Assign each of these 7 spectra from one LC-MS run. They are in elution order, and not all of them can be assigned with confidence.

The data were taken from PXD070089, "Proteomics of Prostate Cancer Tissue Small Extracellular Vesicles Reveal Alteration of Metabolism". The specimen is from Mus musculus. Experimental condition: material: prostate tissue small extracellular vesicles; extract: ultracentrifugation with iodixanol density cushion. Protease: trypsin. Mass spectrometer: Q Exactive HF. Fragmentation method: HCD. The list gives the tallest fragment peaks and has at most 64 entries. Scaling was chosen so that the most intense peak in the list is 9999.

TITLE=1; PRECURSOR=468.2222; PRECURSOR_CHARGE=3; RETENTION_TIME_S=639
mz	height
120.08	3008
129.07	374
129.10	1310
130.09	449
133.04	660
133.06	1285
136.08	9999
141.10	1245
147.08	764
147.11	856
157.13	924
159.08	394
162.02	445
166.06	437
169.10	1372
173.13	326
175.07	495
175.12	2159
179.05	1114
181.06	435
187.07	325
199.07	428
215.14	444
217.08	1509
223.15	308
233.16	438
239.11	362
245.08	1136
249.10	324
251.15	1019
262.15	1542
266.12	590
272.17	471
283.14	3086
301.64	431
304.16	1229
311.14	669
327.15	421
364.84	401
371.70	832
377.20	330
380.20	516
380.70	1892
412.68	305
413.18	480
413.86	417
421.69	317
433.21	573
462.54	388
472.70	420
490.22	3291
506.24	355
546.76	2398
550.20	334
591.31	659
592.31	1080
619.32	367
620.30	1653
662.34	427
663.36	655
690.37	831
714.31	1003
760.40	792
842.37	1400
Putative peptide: YFLHQSH(+57.02)EER
Certainty: favoured
Neutral mass: 1401.645 Da
Annotated peaks: Imm-F 120.08, Imm-Y 136.08, y1 175.12, internal LH-28 223.15, internal LH 251.15, internal HQ 266.12, a2 283.14, y2 304.16, b2 311.14, y7^3+ 327.15, y8^3+ 364.84, y6-18^2+ 412.68, y6-17^2+ 413.18, y9^3+ 413.86, y6^2+ 421.69, y3 433.21, parent-17^3+ 462.54, y7^2+ 490.22, y8^2+ 546.76, y9^2+ 620.30, y5 714.31, y6 842.37

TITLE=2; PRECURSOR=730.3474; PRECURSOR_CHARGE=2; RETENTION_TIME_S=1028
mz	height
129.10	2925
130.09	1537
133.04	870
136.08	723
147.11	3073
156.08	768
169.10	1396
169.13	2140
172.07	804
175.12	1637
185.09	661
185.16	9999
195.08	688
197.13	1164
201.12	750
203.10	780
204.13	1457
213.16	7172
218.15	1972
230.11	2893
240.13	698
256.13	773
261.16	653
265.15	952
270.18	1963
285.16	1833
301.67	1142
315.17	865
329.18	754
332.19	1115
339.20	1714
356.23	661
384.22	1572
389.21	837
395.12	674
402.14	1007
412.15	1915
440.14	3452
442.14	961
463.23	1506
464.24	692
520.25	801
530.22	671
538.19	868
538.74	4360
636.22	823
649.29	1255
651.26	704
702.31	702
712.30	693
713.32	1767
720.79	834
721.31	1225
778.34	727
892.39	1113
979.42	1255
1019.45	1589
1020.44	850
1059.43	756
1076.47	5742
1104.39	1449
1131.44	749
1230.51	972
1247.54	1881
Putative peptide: VLGNPSNEE(+57.02)MNAK
Certainty: uncertain
Not ruled out: VLGNPSNEEM(+57.02)NAK (outside chance); VLGNPSNE(+57.02)EMNAK (outside chance)
Neutral mass: 1458.680 Da
Annotated peaks, taking the likeliest candidate: y1-18 129.10, y1-17 130.09, y1 147.11, internal GN 172.07, internal PS 185.09, a2 185.16, y2-17 201.12, b2 213.16, y2 218.15, b3 270.18, internal LGN 285.16, y3-17 315.17, y3 332.19, a4 356.23, b4 384.22, y4 463.23, b5-17 464.24, y9-17^2+ 530.22, y9^2+ 538.74, y5 649.29, y6 778.34, y7 892.39, y8 979.42, y9-17 1059.43, y9 1076.47, y11-17 1230.51, y11 1247.54

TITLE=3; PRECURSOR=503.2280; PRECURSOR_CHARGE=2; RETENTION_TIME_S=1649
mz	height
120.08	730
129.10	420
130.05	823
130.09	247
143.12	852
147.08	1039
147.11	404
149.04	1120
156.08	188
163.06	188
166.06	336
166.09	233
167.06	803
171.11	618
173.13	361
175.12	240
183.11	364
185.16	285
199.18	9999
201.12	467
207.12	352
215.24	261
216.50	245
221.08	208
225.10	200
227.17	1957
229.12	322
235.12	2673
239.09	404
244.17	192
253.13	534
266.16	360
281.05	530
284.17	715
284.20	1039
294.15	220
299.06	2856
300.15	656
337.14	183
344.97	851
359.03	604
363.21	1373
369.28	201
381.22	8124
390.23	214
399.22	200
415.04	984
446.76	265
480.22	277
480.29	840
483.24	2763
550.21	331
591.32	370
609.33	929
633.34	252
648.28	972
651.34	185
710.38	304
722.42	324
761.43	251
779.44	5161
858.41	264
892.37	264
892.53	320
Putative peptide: LDNLHSC(+57.02)F
Certainty: uncertain
Neutral mass: 1004.441 Da
Annotated peaks: Imm-F 120.08, y1 166.09, a2 201.12, b2 229.12, y4 550.21, y7 892.37

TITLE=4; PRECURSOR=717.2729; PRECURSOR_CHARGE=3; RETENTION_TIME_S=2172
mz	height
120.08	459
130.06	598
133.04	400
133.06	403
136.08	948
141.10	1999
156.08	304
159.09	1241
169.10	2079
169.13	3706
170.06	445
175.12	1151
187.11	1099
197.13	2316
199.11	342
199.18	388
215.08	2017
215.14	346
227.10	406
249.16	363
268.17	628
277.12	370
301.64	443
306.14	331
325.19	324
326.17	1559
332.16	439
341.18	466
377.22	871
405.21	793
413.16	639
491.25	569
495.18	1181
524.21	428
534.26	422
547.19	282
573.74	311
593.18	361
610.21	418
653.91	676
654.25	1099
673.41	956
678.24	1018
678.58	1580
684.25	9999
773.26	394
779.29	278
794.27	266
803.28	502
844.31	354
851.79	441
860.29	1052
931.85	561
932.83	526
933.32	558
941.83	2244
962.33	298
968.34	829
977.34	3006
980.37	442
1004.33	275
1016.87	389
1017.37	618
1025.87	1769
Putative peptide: VPAYNSAYIEC(+57.02)AYDC(+57.02)C(+57.02)R with a calcium ion in place of two protons (+37.947 Da) (unlocalised)
Certainty: probable
Taxon: Mus musculus
Neutral mass: 2148.797 Da
Annotated peaks: Imm-C(cam) 133.04, Imm-Y 136.08, a2 169.13, y1 175.12, b2 197.13, b3 268.17, internal PAY 332.16, y3 495.18, y4-17 593.18, y4 610.21, y16^3+ 684.25, y5 773.26, y12-18^2+ 794.27, y12^2+ 803.28, y6 844.31, y13-17^2+ 851.79, y13^2+ 860.29, y14-18^2+ 932.83, y14-17^2+ 933.32, y14^2+ 941.83, y15-18^2+ 968.34, y15^2+ 977.34, y7 1004.33, y16-18^2+ 1016.87, y16-17^2+ 1017.37, y16^2+ 1025.87

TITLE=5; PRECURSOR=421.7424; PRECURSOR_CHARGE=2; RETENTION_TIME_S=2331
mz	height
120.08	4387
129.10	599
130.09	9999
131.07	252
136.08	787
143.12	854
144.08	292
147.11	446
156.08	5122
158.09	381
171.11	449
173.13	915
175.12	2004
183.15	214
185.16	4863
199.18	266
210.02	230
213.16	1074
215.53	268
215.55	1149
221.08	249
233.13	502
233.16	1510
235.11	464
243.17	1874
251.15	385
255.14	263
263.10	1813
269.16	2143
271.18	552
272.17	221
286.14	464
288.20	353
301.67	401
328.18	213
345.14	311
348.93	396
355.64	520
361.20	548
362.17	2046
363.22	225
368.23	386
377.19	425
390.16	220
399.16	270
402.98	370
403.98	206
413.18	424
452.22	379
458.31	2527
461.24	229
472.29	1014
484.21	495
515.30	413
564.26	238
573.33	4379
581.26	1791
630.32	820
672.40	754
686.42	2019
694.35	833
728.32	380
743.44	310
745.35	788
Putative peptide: LVDFVIH
Certainty: probable
Taxon: Mus musculus
Neutral mass: 841.470 Da
Annotated peaks: Imm-F 120.08, y1 156.08, a2 185.16, b2 213.16, y2-18 251.15, y2 269.16, b3 328.18, internal VDF 362.17, y3 368.23, internal VDFV 461.24, y4 515.30, y5 630.32

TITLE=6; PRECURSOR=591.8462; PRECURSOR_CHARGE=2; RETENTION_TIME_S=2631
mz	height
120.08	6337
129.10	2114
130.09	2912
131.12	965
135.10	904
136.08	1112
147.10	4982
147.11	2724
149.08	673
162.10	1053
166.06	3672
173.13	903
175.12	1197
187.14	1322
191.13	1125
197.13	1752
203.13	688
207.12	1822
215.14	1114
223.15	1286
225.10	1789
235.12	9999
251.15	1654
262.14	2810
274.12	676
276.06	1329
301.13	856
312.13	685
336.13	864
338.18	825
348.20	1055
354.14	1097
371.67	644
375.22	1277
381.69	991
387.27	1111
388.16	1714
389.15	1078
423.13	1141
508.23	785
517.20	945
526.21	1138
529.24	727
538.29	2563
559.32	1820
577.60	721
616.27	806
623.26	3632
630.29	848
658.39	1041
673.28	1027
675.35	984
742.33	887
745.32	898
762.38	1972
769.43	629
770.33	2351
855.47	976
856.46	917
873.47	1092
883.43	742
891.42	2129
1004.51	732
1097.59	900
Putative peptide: ITLS(-18.01)QVGDVLR
Certainty: outside chance
Not ruled out: IT(-18.01)LSQVGDVLR (outside chance)
Neutral mass: 1181.678 Da
Annotated peaks, taking the likeliest candidate: y1 175.12, a2 187.14, b2-18 197.13, b2 215.14, y3 387.27, y5 559.32, y6 658.39, y8 855.47

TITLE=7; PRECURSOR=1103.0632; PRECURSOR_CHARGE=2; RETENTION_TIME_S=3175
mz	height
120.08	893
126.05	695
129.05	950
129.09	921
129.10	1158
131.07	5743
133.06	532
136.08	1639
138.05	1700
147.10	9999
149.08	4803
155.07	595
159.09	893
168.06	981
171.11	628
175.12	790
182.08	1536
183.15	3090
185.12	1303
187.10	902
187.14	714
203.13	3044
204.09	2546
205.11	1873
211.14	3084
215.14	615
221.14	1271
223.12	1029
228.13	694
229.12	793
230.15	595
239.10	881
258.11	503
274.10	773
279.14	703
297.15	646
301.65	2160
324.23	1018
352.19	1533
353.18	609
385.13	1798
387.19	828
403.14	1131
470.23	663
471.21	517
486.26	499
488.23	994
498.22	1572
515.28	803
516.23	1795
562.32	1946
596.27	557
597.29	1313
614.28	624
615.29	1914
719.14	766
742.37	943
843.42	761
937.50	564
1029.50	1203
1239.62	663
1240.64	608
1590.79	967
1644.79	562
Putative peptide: ESADLVWTKPLSDGGSPILGY
Certainty: probable
Taxon: Mus musculus
Neutral mass: 2204.112 Da
Annotated peaks: Imm-Y 136.08, Imm-W 159.09, y1 182.08, y2 239.10, internal SAD 274.10, internal PIL 324.23, y3 352.19, b4-18 385.13, internal SADL 387.19, b4 403.14, internal PLSDG 470.23, a5 488.23, b5-18 498.22, b5 516.23, y5 562.32, b6-18 597.29, b6 615.29, b11 1240.64, y15 1590.79